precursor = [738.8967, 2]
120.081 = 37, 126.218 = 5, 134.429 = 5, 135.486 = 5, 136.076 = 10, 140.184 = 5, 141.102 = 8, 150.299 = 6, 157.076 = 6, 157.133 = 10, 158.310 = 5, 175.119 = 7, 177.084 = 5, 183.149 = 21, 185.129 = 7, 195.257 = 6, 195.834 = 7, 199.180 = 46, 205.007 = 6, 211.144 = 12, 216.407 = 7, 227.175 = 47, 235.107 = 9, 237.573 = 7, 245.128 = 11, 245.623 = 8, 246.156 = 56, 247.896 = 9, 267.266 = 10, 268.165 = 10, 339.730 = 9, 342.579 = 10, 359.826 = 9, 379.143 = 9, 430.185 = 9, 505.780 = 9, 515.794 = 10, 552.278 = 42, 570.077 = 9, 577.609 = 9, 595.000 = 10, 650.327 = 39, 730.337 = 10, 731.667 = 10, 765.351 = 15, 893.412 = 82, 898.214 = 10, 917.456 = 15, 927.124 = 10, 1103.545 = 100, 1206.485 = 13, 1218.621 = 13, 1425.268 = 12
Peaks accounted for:
y1	175.12
y2	246.16
y6	650.33
y7	765.35
y9	893.41
y11	1103.55
y11++	552.28
b2	227.18
a2	199.18
int. PI-CO	183.15
int. PI	211.14
int. FP	245.13
int. PIG	268.17
imm(F)	120.08
Best candidate: LLFPIGADAAFDAR
Assignment confidence: 99%
PTMs: none; Chemical formula: C69H105N17O19; Theoretical neutral mass: 1475.7773 Da; Precursor error: +1.1 ppm; Share of listed intensity explained: 61%; Backbone bonds with an ion: 7 of 13; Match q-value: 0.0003; Protein: Xaa-Pro aminopeptidase (THSYN_00995, A0A2K8U270); Protein positions: 124-137; Precursor neutral mass: 1475.779 Da

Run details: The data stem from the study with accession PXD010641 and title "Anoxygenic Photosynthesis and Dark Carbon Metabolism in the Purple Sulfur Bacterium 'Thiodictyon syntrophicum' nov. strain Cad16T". The sample was obtained from Candidatus Thiodictyon syntrophicum str. Cad16. Sample conditions: strain: Cad16T; genome: GCA_002813775.1; material: cells from in situ dialysis bag culture; medium: autotrophic Pfennig's medium II; setting: Lake Cadagno chemocline, in situ. Digestion protease: trypsin. MS2 spectra: HCD, acquired on Q Exactive.